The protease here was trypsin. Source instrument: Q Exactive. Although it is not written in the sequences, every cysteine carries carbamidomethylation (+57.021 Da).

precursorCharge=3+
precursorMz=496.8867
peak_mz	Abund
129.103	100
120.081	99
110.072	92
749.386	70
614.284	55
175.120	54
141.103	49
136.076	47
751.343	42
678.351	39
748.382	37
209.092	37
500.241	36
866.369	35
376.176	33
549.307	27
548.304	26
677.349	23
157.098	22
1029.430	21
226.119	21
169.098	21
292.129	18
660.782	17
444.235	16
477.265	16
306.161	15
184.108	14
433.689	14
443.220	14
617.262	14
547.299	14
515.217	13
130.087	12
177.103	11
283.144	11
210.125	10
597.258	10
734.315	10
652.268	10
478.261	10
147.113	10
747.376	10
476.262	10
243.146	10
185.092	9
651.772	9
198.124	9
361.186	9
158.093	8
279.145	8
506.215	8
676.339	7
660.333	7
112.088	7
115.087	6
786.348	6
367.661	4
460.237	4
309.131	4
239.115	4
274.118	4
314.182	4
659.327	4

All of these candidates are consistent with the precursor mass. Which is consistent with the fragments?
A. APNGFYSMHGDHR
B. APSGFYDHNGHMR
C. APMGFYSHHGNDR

(B)
Number of matched b and y ions: 4 for A, 14 for B and 3 for C.

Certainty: 99%
Peaks accounted for: immonium H 110.072, immonium R-NH3 112.088, immonium F 120.081, immonium Y 136.076, a2 141.103, PS-CO internal 157.098, y1-NH3 158.093, b2 169.098, y1 175.120, PS internal 185.092, SGF-H2O internal 274.118, SGF internal 292.129, y2 306.161, HNG internal 309.131, y6-NH3^2 367.661, y6^2 376.176, y7^2 433.689, y3 443.220, y4 500.241, y8-H2O^2 506.215, y8^2 515.217, y5-NH3 597.258, y5 614.284, y10^2 617.262, y11-H2O^2 651.772, y11-NH3^2 652.268, y11^2 660.782, y6-NH3 734.315, y6 751.343, y7 866.369, y8 1029.430